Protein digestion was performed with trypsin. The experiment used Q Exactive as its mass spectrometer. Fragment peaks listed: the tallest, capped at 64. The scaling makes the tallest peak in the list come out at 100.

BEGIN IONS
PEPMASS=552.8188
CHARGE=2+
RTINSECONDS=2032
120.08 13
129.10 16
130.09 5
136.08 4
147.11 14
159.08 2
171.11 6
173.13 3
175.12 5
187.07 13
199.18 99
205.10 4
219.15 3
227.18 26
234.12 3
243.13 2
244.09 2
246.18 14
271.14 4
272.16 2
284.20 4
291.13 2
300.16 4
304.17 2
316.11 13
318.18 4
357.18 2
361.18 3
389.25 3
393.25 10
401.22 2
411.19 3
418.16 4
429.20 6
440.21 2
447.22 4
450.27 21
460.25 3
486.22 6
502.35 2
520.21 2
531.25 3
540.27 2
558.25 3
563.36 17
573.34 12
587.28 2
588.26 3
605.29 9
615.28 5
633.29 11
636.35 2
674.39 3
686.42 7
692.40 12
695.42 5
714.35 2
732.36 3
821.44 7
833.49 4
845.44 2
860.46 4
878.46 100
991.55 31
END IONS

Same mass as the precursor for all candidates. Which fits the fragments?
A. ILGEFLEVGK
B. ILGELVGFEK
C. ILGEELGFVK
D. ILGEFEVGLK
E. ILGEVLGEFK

(C)

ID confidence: near certain
Peak identities:
y1 147.11
y2 246.18
y3 393.25
y4 450.27
y5 563.36
y6 692.40
y7 821.44
y8 878.46
y9 991.55
b2 227.18
b3 284.20
y1-H2O 129.10
y1-NH3 130.09
y6-H2O 674.39
y8-H2O 860.46
a2 199.18
internal GE-CO 159.08
internal LG 171.11
internal GE 187.07
internal GF 205.10
internal EL 243.13
internal LGE 300.16
internal GFV 304.17
internal GEE 316.11
internal LGF 318.18
internal LGEE 429.20
internal ELGF 447.22
immonium F 120.08